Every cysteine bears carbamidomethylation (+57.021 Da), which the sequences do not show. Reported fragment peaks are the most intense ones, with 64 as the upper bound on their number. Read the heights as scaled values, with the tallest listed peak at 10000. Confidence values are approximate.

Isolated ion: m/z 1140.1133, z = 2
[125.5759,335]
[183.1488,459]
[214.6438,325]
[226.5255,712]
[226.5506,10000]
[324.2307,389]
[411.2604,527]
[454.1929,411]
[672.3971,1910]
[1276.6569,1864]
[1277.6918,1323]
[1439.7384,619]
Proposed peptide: LSPLLTGSAYPSSSFVPESVLK (low, 60%)
Interpreted peaks:
* 672.3971 = y6
* 1276.6569 = y12
* 1439.7384 = y13
* 411.2604 = b4
* 324.2307 = PLL internal

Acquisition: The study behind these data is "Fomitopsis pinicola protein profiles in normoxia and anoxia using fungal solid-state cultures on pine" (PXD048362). organism=Fomitopsis pinicola. The proteins were cleaved with trypsin. The mass spectrometer used for acquisition was Orbitrap Exploris 480.